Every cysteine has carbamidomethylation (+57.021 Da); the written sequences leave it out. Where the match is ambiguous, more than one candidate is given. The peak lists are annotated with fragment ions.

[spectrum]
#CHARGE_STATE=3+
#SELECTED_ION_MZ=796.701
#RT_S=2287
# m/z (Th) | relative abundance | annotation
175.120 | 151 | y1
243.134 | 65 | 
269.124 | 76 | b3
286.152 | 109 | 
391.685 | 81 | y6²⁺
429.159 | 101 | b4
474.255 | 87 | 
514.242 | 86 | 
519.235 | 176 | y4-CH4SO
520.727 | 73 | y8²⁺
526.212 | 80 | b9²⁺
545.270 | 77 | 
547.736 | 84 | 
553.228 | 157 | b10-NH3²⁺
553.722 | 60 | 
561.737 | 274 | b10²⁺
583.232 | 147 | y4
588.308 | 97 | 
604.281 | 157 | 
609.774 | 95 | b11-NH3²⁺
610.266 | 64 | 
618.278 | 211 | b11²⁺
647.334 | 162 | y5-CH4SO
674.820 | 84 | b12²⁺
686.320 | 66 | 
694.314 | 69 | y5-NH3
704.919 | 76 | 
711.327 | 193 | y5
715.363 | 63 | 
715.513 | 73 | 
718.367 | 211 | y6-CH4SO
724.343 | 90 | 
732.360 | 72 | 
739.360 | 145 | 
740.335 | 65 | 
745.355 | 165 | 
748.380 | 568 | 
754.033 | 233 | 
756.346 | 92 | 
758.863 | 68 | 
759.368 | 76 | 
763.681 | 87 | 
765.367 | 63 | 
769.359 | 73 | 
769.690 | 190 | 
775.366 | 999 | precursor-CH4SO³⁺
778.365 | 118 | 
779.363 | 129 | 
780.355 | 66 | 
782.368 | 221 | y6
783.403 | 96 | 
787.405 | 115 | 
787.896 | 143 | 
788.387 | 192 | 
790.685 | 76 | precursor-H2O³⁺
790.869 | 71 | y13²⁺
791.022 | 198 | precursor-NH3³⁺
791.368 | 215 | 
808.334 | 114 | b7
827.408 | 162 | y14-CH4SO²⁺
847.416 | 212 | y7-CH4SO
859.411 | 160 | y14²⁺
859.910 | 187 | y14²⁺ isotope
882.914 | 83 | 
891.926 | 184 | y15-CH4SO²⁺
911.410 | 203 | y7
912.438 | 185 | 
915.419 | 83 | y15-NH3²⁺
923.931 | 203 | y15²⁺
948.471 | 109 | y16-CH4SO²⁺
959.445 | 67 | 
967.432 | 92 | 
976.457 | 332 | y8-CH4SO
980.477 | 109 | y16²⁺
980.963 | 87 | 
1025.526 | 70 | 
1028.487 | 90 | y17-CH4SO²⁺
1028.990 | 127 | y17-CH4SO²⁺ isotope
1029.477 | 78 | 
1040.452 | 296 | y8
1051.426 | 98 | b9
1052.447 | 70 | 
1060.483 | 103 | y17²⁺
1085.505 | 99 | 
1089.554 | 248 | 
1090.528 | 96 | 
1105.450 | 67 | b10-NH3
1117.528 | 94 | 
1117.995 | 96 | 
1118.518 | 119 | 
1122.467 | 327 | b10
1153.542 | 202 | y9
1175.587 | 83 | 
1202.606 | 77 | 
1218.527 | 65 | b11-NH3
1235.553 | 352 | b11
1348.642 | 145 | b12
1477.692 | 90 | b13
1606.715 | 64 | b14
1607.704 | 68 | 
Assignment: GPNCIEHNEALLEEAKM[+15.9949]M[+15.9949]NR
Confidence: very strong
Mods: oxidation on M17 and oxidation on M18
Chemical formula: C96H158N30O35S3
Calculated mass: 2387.0668 Da
Intensity explained: 57%
Backbone bonds with an ion: 14 of 19
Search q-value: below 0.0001
Protein: Receptor-interacting serine/threonine-protein kinase 1 (RIPK1, Q13546)
Protein positions: 50-69
Stretches of unproven order: G1-N3, N8-E9, M17-N19

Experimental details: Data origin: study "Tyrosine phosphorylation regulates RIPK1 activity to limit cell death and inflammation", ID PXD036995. The sample was prepared from Homo sapiens. The study asks how tyrosine phosphorylation of RIPK1 regulates TNF-induced cell death and inflammation. For the proteomics part, Flag-tagged human RIPK1 was overexpressed in HEK293T cells and immunoprecipitated to identify associated proteins, including candidate kinases, by LC-MS/MS of excised gel bands. The sample: strain: HEK293T; material: cells; genotype: overexpression of Flag-tagged human RIPK1; treatment: anti-Flag pull-down of Flag-RIPK1; extract: anti-Flag immunoprecipitate, in-gel tryptic digest. Digestion of the proteins employed trypsin. Fragmentation: HCD; instrument: Orbitrap Fusion.